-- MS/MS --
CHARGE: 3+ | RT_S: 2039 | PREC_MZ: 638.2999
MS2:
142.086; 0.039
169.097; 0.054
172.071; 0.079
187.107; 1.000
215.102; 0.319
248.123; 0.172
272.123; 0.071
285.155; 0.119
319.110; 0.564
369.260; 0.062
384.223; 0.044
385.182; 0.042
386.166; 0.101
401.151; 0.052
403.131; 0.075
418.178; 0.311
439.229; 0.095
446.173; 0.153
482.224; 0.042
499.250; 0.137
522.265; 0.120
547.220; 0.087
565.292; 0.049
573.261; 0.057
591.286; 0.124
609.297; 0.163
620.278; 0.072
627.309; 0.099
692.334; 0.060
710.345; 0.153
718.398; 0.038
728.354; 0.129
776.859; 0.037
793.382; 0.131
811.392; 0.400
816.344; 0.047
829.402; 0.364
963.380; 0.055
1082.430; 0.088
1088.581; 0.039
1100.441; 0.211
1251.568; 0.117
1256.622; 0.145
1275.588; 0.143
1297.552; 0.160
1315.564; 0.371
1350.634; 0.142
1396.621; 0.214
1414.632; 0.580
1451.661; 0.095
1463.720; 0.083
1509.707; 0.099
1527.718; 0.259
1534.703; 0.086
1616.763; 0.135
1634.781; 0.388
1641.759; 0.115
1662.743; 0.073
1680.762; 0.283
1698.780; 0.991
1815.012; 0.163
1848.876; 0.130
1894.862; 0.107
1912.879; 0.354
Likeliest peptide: DVGNLVSKHM(+15.99)NETSHTQ, 0.99
Mods: oxidation on M10 | Chemical formula: C77H125N25O30S | Calculated monoisotopic mass: 1911.8745 Da | Bond coverage: 11 of 16 | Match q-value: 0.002 | Measured neutral mass: 1911.878 Da | Order not shown by the fragments: D1-V2, S7-K8, N11-E12, T13-S14, T16-Q17
Ions assigned: 248.123 [y2], 385.182 [y3], 573.261 [y5], 816.344 [y7], 963.380 [y8], 1100.441 [y9], 1315.564 [y11], 1414.632 [y12], 1527.718 [y13], 1641.759 [y14], 1698.780 [y15], 215.102 [b2], 272.123 [b3], 386.166 [b4], 499.250 [b5], 1082.430 [y9-H2O], 1251.568 [y11-CH4SO], 1297.552 [y11-H2O], 1350.634 [y12-CH4SO], 1396.621 [y12-H2O], 1463.720 [y13-CH4SO], 1509.707 [y13-H2O], 1634.781 [y15-CH4SO], 1680.762 [y15-H2O], 482.224 [b5-NH3], 187.107 [a2], 1912.879 [precursor], 172.071 [internal-GN], 285.155 [internal-GNL], 384.223 [internal-VGNL]

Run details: Species in the dataset: Homo sapiens and Human immunodeficiency virus 1. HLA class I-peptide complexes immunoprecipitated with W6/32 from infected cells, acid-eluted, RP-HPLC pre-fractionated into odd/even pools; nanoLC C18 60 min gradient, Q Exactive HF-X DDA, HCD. Experimental condition: strain: CD4.221-C*12:02; material: B lymphoblastoid cells; treatment: HIV-1 NL4-3 infection; genotype: virus wild type; time: 3 days post infection; extract: HLA class I peptides (W6/32 immunoprecipitation); fraction: even fraction pool. Prep note: protease digestion skipped.